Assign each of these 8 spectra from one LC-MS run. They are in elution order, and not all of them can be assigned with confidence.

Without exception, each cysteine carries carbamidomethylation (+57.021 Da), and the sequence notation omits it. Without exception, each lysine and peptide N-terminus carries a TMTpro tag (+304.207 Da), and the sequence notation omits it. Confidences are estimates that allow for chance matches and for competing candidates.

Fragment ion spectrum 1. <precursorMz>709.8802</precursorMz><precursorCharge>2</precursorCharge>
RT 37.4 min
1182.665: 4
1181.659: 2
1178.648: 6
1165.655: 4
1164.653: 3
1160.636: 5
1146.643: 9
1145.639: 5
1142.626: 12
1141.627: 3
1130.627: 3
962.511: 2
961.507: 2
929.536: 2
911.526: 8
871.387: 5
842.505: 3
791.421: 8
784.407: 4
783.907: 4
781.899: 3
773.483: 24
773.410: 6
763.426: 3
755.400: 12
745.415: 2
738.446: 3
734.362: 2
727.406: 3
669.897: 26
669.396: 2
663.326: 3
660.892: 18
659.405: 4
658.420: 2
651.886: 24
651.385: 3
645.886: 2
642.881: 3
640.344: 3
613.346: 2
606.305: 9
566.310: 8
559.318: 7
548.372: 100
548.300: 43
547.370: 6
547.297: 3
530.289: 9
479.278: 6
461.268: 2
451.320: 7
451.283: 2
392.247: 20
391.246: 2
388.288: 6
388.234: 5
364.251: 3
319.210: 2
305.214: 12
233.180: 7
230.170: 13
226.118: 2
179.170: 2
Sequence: SSS(ph)PQPK, probability 0.99
Peak assignments:
1182.665: 4 <?>
1181.659: 2 <?>
1178.648: 6 <?>
1165.655: 4 <?>
1164.653: 3 <?>
1160.636: 5 <?>
1146.643: 9 <?>
1145.639: 5 <?>
1142.626: 12 <?>
1141.627: 3 <?>
1130.627: 3 <?>
962.511: 2 <?>
961.507: 2 <?>
929.536: 2 <y6-H3PO4>
911.526: 8 <?>
871.387: 5 <b5>
842.505: 3 <y5-H3PO4>
791.421: 8 <?>
784.407: 4 <?>
783.907: 4 <?>
781.899: 3 <?>
773.483: 24 <y4>
773.410: 6 <b5-H3PO4>
763.426: 3 <?>
755.400: 12 <?>
745.415: 2 <?>
738.446: 3 <?>
734.362: 2 <?>
727.406: 3 <?>
669.897: 26 <?>
669.396: 2 <?>
663.326: 3 <?>
660.892: 18 <p-H3PO4++>
659.405: 4 <y3-NH3>
658.420: 2 <y3-H2O>
651.886: 24 <?>
651.385: 3 <?>
645.886: 2 <?>
642.881: 3 <?>
640.344: 3 <?>
613.346: 2 <?>
606.305: 9 <?>
566.310: 8 <?>
559.318: 7 <?>
548.372: 100 <y2>
548.300: 43 <b3-H3PO4>
547.370: 6 <?>
547.297: 3 <?>
530.289: 9 <?>
479.278: 6 <b2>
461.268: 2 <b2-H2O>
451.320: 7 <y1>
451.283: 2 <a2>
392.247: 20 <b1>
391.246: 2 <?>
388.288: 6 <?>
388.234: 5 <?>
364.251: 3 <a1>
319.210: 2 <?>
305.214: 12 <cleaved tag>
233.180: 7 <?>
230.170: 13 <?>
226.118: 2 <internal PQ>
179.170: 2 <?>

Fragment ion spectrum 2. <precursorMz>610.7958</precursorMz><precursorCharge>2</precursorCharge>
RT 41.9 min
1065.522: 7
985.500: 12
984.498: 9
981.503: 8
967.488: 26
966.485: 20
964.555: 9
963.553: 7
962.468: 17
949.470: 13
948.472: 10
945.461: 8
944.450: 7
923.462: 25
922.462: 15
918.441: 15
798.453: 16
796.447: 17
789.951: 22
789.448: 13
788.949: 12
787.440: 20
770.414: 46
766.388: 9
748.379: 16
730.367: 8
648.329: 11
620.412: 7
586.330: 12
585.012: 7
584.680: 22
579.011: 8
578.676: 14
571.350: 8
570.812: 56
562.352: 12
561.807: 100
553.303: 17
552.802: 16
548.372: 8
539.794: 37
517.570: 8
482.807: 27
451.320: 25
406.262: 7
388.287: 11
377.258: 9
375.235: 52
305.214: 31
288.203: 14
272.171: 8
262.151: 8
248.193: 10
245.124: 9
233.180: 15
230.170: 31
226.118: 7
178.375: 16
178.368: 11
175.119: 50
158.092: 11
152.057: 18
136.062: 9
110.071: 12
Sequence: TS(ph)ASDLSR, probability 0.90
Peak assignments:
1065.522: 7 <?>
985.500: 12 <?>
984.498: 9 <?>
981.503: 8 <?>
967.488: 26 <?>
966.485: 20 <?>
964.555: 9 <?>
963.553: 7 <?>
962.468: 17 <?>
949.470: 13 <?>
948.472: 10 <?>
945.461: 8 <?>
944.450: 7 <?>
923.462: 25 <?>
922.462: 15 <?>
918.441: 15 <?>
798.453: 16 <?>
796.447: 17 <?>
789.951: 22 <?>
789.448: 13 <?>
788.949: 12 <?>
787.440: 20 <?>
770.414: 46 <?>
766.388: 9 <?>
748.379: 16 <b5-H3PO4>
730.367: 8 <?>
648.329: 11 <y6>
620.412: 7 <?>
586.330: 12 <?>
585.012: 7 <?>
584.680: 22 <?>
579.011: 8 <?>
578.676: 14 <?>
571.350: 8 <?>
570.812: 56 <?>
562.352: 12 <?>
561.807: 100 <p-H3PO4++>
553.303: 17 <?>
552.802: 16 <?>
548.372: 8 <?>
539.794: 37 <?>
517.570: 8 <?>
482.807: 27 <?>
451.320: 25 <?>
406.262: 7 <b1>
388.287: 11 <?>
377.258: 9 <?>
375.235: 52 <y3>
305.214: 31 <cleaved tag>
288.203: 14 <?>
272.171: 8 <?>
262.151: 8 <y2>
248.193: 10 <?>
245.124: 9 <y2-NH3>
233.180: 15 <?>
230.170: 31 <?>
226.118: 7 <?>
178.375: 16 <?>
178.368: 11 <?>
175.119: 50 <y1>
158.092: 11 <y1-NH3>
152.057: 18 <?>
136.062: 9 <?>
110.071: 12 <?>

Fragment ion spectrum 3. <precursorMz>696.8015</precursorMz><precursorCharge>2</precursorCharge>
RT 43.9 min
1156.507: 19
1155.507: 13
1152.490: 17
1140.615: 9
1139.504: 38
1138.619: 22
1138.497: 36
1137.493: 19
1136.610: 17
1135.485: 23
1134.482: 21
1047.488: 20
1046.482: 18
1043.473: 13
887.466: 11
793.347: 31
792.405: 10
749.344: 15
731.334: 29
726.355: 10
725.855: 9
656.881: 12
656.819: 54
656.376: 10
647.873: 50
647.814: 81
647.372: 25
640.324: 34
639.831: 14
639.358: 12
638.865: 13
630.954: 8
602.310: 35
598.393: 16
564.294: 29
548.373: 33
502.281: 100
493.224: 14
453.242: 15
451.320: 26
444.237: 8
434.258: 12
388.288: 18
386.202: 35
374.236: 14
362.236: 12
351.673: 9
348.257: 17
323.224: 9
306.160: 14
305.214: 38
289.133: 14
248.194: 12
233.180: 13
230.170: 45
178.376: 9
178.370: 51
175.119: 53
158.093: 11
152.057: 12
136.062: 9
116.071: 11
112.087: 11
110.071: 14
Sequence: GSDCS(ph)PVMR, probability 0.98
Peak assignments:
1156.507: 19 <?>
1155.507: 13 <?>
1152.490: 17 <?>
1140.615: 9 <?>
1139.504: 38 <?>
1138.619: 22 <?>
1138.497: 36 <?>
1137.493: 19 <?>
1136.610: 17 <?>
1135.485: 23 <?>
1134.482: 21 <?>
1047.488: 20 <?>
1046.482: 18 <?>
1043.473: 13 <?>
887.466: 11 <?>
793.347: 31 <b5-H3PO4>
792.405: 10 <?>
749.344: 15 <?>
731.334: 29 <y6-H3PO4>
726.355: 10 <?>
725.855: 9 <?>
656.881: 12 <?>
656.819: 54 <?>
656.376: 10 <?>
647.873: 50 <?>
647.814: 81 <p-H3PO4++>
647.372: 25 <?>
640.324: 34 <?>
639.831: 14 <?>
639.358: 12 <?>
638.865: 13 <?>
630.954: 8 <?>
602.310: 35 <?>
598.393: 16 <?>
564.294: 29 <b3>
548.373: 33 <?>
502.281: 100 <y4>
493.224: 14 <?>
453.242: 15 <?>
451.320: 26 <?>
444.237: 8 <?>
434.258: 12 <?>
388.288: 18 <?>
386.202: 35 <?>
374.236: 14 <?>
362.236: 12 <b1>
351.673: 9 <?>
348.257: 17 <?>
323.224: 9 <?>
306.160: 14 <y2>
305.214: 38 <cleaved tag>
289.133: 14 <y2-NH3>
248.194: 12 <?>
233.180: 13 <?>
230.170: 45 <?>
178.376: 9 <?>
178.370: 51 <?>
175.119: 53 <y1>
158.093: 11 <y1-NH3>
152.057: 12 <?>
136.062: 9 <?>
116.071: 11 <?>
112.087: 11 <Imm-R-NH3>
110.071: 14 <?>

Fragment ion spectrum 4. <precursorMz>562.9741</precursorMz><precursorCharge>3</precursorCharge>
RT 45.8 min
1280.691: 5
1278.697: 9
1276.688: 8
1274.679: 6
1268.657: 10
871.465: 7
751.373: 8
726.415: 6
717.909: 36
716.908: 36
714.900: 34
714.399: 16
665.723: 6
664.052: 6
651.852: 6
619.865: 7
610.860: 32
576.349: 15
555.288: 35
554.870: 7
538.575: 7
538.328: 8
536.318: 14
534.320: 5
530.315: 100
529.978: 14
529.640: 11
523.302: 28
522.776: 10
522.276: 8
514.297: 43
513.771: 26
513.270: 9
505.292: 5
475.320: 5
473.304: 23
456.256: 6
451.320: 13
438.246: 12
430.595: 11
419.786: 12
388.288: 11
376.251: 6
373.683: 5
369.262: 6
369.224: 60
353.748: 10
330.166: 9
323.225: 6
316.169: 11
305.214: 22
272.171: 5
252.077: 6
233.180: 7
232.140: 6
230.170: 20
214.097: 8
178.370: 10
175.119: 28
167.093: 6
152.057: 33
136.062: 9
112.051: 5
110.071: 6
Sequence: KTPTDS(ph)PPR, probability 0.98
Peak assignments:
1280.691: 5 <?>
1278.697: 9 <?>
1276.688: 8 <?>
1274.679: 6 <?>
1268.657: 10 <?>
871.465: 7 <?>
751.373: 8 <y7-H3PO4>
726.415: 6 <?>
717.909: 36 <?>
716.908: 36 <?>
714.900: 34 <?>
714.399: 16 <?>
665.723: 6 <?>
664.052: 6 <?>
651.852: 6 <?>
619.865: 7 <?>
610.860: 32 <b6-H3PO4++>
576.349: 15 <b5++>
555.288: 35 <?>
554.870: 7 <?>
538.575: 7 <?>
538.328: 8 <?>
536.318: 14 <?>
534.320: 5 <?>
530.315: 100 <p-H3PO4+++>
529.978: 14 <?>
529.640: 11 <?>
523.302: 28 <?>
522.776: 10 <?>
522.276: 8 <?>
514.297: 43 <?>
513.771: 26 <?>
513.270: 9 <?>
505.292: 5 <?>
475.320: 5 <?>
473.304: 23 <?>
456.256: 6 <?>
451.320: 13 <?>
438.246: 12 <y4-H3PO4>
430.595: 11 <?>
419.786: 12 <b2++>
388.288: 11 <?>
376.251: 6 <?>
373.683: 5 <?>
369.262: 6 <b1++>
369.224: 60 <y3>
353.748: 10 <?>
330.166: 9 <?>
323.225: 6 <?>
316.169: 11 <?>
305.214: 22 <cleaved tag>
272.171: 5 <y2>
252.077: 6 <?>
233.180: 7 <?>
232.140: 6 <?>
230.170: 20 <?>
214.097: 8 <?>
178.370: 10 <?>
175.119: 28 <y1>
167.093: 6 <?>
152.057: 33 <?>
136.062: 9 <?>
112.051: 5 <?>
110.071: 6 <?>

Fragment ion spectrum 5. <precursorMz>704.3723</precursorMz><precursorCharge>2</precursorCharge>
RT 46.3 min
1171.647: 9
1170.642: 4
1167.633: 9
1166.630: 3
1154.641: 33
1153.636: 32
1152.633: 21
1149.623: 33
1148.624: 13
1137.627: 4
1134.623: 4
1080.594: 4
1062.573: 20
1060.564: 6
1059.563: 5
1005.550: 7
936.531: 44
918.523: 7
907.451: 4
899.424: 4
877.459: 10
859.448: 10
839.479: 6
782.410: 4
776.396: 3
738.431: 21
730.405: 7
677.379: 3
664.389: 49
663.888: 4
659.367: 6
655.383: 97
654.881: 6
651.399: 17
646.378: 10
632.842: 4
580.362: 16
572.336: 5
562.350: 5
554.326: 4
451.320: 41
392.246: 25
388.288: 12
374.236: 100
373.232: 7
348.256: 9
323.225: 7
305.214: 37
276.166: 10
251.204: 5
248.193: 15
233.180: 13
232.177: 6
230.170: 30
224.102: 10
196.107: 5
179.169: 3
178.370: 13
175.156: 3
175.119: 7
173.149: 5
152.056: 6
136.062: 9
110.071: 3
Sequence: S(ph)PTSAEK, probability 0.99
Peak assignments:
1171.647: 9 <?>
1170.642: 4 <?>
1167.633: 9 <?>
1166.630: 3 <?>
1154.641: 33 <?>
1153.636: 32 <?>
1152.633: 21 <?>
1149.623: 33 <?>
1148.624: 13 <?>
1137.627: 4 <?>
1134.623: 4 <?>
1080.594: 4 <?>
1062.573: 20 <?>
1060.564: 6 <?>
1059.563: 5 <?>
1005.550: 7 <?>
936.531: 44 <y6>
918.523: 7 <y6-H2O>
907.451: 4 <?>
899.424: 4 <?>
877.459: 10 <?>
859.448: 10 <b6-H3PO4>
839.479: 6 <y5>
782.410: 4 <?>
776.396: 3 <?>
738.431: 21 <y4>
730.405: 7 <b5-H3PO4>
677.379: 3 <?>
664.389: 49 <?>
663.888: 4 <?>
659.367: 6 <b4-H3PO4>
655.383: 97 <p-H3PO4++>
654.881: 6 <?>
651.399: 17 <y3>
646.378: 10 <?>
632.842: 4 <?>
580.362: 16 <y2>
572.336: 5 <b3-H3PO4>
562.350: 5 <y2-H2O>
554.326: 4 <?>
451.320: 41 <y1>
392.246: 25 <?>
388.288: 12 <?>
374.236: 100 <?>
373.232: 7 <?>
348.256: 9 <?>
323.225: 7 <?>
305.214: 37 <cleaved tag>
276.166: 10 <?>
251.204: 5 <?>
248.193: 15 <?>
233.180: 13 <?>
232.177: 6 <?>
230.170: 30 <?>
224.102: 10 <?>
196.107: 5 <?>
179.169: 3 <?>
178.370: 13 <?>
175.156: 3 <?>
175.119: 7 <?>
173.149: 5 <?>
152.056: 6 <?>
136.062: 9 <?>
110.071: 3 <?>

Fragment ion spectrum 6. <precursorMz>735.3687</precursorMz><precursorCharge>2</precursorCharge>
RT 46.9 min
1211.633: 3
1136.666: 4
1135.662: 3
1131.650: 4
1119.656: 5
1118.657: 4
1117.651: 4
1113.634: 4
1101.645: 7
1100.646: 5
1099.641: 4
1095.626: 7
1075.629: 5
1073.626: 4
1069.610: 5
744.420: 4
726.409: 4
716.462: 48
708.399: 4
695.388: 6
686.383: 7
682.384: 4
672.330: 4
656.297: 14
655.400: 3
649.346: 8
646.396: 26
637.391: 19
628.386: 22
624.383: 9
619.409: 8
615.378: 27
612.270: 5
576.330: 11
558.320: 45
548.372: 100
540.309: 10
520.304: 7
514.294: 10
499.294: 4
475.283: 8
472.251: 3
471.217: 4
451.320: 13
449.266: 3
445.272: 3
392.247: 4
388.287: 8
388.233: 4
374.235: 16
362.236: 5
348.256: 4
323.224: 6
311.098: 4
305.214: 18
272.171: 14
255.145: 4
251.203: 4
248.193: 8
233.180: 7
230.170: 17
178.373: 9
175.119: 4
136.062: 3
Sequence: ST(ph)T(ph)PAPK, probability 0.75 or S(ph)TT(ph)PAPK, probability 0.20
Peak assignments, assuming the first:
1211.633: 3 <?>
1136.666: 4 <?>
1135.662: 3 <?>
1131.650: 4 <?>
1119.656: 5 <?>
1118.657: 4 <?>
1117.651: 4 <?>
1113.634: 4 <?>
1101.645: 7 <?>
1100.646: 5 <?>
1099.641: 4 <?>
1095.626: 7 <?>
1075.629: 5 <?>
1073.626: 4 <?>
1069.610: 5 <?>
744.420: 4 <?>
726.409: 4 <?>
716.462: 48 <y4>
708.399: 4 <?>
695.388: 6 <?>
686.383: 7 <p-H3PO4++>
682.384: 4 <?>
672.330: 4 <?>
656.297: 14 <b3-H3PO4>
655.400: 3 <?>
649.346: 8 <?>
646.396: 26 <?>
637.391: 19 <?>
628.386: 22 <?>
624.383: 9 <?>
619.409: 8 <y3>
615.378: 27 <?>
612.270: 5 <?>
576.330: 11 <?>
558.320: 45 <?>
548.372: 100 <y2>
540.309: 10 <?>
520.304: 7 <?>
514.294: 10 <?>
499.294: 4 <?>
475.283: 8 <b2-H3PO4>
472.251: 3 <?>
471.217: 4 <?>
451.320: 13 <y1>
449.266: 3 <?>
445.272: 3 <?>
392.247: 4 <b1>
388.287: 8 <?>
388.233: 4 <?>
374.235: 16 <?>
362.236: 5 <?>
348.256: 4 <?>
323.224: 6 <?>
311.098: 4 <?>
305.214: 18 <cleaved tag>
272.171: 14 <?>
255.145: 4 <?>
251.203: 4 <?>
248.193: 8 <?>
233.180: 7 <?>
230.170: 17 <?>
178.373: 9 <?>
175.119: 4 <?>
136.062: 3 <?>

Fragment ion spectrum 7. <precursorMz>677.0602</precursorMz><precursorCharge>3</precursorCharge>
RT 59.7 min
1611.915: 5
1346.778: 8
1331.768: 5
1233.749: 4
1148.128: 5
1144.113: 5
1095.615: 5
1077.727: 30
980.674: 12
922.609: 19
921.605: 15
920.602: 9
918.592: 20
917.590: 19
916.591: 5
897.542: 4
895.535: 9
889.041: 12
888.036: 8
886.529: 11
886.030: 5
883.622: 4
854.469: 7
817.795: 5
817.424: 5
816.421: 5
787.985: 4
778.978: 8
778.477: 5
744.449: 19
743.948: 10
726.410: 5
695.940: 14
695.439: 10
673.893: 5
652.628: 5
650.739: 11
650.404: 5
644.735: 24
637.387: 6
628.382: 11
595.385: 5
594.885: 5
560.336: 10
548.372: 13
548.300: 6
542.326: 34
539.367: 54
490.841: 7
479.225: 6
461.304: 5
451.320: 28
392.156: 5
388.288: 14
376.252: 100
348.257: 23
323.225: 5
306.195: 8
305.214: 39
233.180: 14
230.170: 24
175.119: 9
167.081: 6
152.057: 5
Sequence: APS(ph)PSQPPKK, probability 0.80 or APSPS(ph)QPPKK, probability 0.15
Peak assignments, assuming the first:
1611.915: 5 <?>
1346.778: 8 <?>
1331.768: 5 <?>
1233.749: 4 <?>
1148.128: 5 <?>
1144.113: 5 <?>
1095.615: 5 <?>
1077.727: 30 <y4>
980.674: 12 <y3>
922.609: 19 <?>
921.605: 15 <?>
920.602: 9 <?>
918.592: 20 <?>
917.590: 19 <?>
916.591: 5 <?>
897.542: 4 <?>
895.535: 9 <?>
889.041: 12 <?>
888.036: 8 <?>
886.529: 11 <?>
886.030: 5 <?>
883.622: 4 <y2>
854.469: 7 <b6-H3PO4>
817.795: 5 <?>
817.424: 5 <?>
816.421: 5 <?>
787.985: 4 <?>
778.978: 8 <y9-H3PO4++ isotope>
778.477: 5 <y9-H3PO4++>
744.449: 19 <?>
743.948: 10 <?>
726.410: 5 <b5-H3PO4>
695.940: 14 <y7++ isotope>
695.439: 10 <y7++>
673.893: 5 <?>
652.628: 5 <?>
650.739: 11 <?>
650.404: 5 <?>
644.735: 24 <?>
637.387: 6 <?>
628.382: 11 <?>
595.385: 5 <y5-NH3++ isotope>
594.885: 5 <y5-NH3++>
560.336: 10 <?>
548.372: 13 <?>
548.300: 6 <?>
542.326: 34 <b3-H3PO4>
539.367: 54 <y4++>
490.841: 7 <y3++>
479.225: 6 <?>
461.304: 5 <?>
451.320: 28 <y1>
392.156: 5 <?>
388.288: 14 <?>
376.252: 100 <b1>
348.257: 23 <a1>
323.225: 5 <?>
306.195: 8 <?>
305.214: 39 <cleaved tag>
233.180: 14 <?>
230.170: 24 <?>
175.119: 9 <?>
167.081: 6 <?>
152.057: 5 <?>

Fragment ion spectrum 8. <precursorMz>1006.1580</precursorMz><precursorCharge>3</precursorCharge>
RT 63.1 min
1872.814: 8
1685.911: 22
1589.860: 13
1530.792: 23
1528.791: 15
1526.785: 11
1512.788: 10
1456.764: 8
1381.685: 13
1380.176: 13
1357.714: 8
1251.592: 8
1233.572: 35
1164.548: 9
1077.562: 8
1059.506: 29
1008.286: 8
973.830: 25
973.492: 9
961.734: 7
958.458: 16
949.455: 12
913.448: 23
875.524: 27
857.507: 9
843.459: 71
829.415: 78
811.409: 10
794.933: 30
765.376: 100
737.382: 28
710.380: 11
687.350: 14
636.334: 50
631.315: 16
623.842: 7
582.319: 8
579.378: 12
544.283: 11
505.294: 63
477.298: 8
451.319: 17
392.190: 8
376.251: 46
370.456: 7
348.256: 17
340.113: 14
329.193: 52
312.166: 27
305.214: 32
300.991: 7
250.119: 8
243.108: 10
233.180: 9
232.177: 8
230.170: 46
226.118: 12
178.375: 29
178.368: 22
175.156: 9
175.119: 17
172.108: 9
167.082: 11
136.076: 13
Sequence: AEMEPSSQS(ph)PPKTEPTSSQPGR, probability 0.90 or AEMEPSS(ph)QSPPKTEPTSSQPGR, probability 0.05
Peak assignments, assuming the first:
1872.814: 8 <?>
1685.911: 22 <y13>
1589.860: 13 <?>
1530.792: 23 <?>
1528.791: 15 <?>
1526.785: 11 <?>
1512.788: 10 <?>
1456.764: 8 <?>
1381.685: 13 <?>
1380.176: 13 <?>
1357.714: 8 <?>
1251.592: 8 <?>
1233.572: 35 <b9-H3PO4>
1164.548: 9 <b8>
1077.562: 8 <y18-H3PO4++>
1059.506: 29 <y10>
1008.286: 8 <?>
973.830: 25 <p-H3PO4+++ isotope>
973.492: 9 <p-H3PO4+++>
961.734: 7 <?>
958.458: 16 <y9>
949.455: 12 <b6>
913.448: 23 <?>
875.524: 27 <?>
857.507: 9 <internal PPKTE>
843.459: 71 <y13++>
829.415: 78 <y8>
811.409: 10 <y8-H2O>
794.933: 30 <y12++>
765.376: 100 <b4>
737.382: 28 <a4>
710.380: 11 <?>
687.350: 14 <?>
636.334: 50 <b3>
631.315: 16 <y6>
623.842: 7 <?>
582.319: 8 <?>
579.378: 12 <?>
544.283: 11 <y5>
505.294: 63 <b2>
477.298: 8 <a2>
451.319: 17 <?>
392.190: 8 <?>
376.251: 46 <b1>
370.456: 7 <?>
348.256: 17 <a1>
340.113: 14 <?>
329.193: 52 <y3>
312.166: 27 <y3-NH3>
305.214: 32 <cleaved tag>
300.991: 7 <?>
250.119: 8 <?>
243.108: 10 <?>
233.180: 9 <?>
232.177: 8 <?>
230.170: 46 <?>
226.118: 12 <internal QP>
178.375: 29 <?>
178.368: 22 <?>
175.156: 9 <?>
175.119: 17 <y1>
172.108: 9 <?>
167.082: 11 <?>
136.076: 13 <?>

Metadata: The sample derives from Mus musculus. Recorded for this sample: material: pancreas tissue; extract: phosphopeptide enrichment (Fe-NTA). Proteolytic enzyme: trypsin. Spectra were recorded on Orbitrap Fusion Lumos using HCD fragmentation.